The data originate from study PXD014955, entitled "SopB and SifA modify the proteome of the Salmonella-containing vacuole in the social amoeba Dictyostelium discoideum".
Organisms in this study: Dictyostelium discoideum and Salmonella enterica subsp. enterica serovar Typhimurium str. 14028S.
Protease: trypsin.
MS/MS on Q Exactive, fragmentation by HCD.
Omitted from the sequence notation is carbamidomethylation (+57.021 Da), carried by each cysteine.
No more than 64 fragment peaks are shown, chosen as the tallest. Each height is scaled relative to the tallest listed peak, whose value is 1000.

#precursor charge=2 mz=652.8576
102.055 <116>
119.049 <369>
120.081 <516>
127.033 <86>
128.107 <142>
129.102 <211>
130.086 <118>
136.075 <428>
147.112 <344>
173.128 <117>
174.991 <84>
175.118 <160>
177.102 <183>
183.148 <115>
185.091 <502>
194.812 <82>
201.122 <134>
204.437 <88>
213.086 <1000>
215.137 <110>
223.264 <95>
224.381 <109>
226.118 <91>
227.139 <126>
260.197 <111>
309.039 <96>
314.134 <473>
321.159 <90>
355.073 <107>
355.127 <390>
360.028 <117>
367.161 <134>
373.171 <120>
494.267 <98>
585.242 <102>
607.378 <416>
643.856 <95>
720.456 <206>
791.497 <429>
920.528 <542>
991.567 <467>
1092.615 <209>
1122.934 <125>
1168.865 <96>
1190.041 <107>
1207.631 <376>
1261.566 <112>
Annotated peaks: {"147.112": "y(1) +K", "260.197": "y(2) +I", "607.378": "y(5) +FSL", "720.456": "y(6) +I", "791.497": "y(7) +A", "920.528": "y(8) +E", "991.567": "y(9) +A", "1092.615": "y(10) +T", "1207.631": "y(11) +D", "213.086": "b(2) +PD", "314.134": "b(3) +T", "585.242": "b(6) +AEA", "129.102": "y(1)-H2O", "130.086": "y(1)-NH3", "367.161": "b(4)-H2O", "185.091": "a(2)", "643.856": "parent-H2O++", "173.128": "SL-CO internal", "201.122": "SL internal", "373.171": "TAEA internal", "102.055": "E immonium", "120.081": "F immonium"}
Possible peptides:
1) PDTAEAIFSLIK: 0.99
Formula: C60H97N13O19
Theoretical neutral mass: 1303.7024 Da
Precursor mass error: -1.3 ppm
Explained intensity: 65%
Backbone bonds with an ion: 9 of 11
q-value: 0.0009
Taxon: Dictyostelium discoideum
Measured neutral mass: 1303.701 Da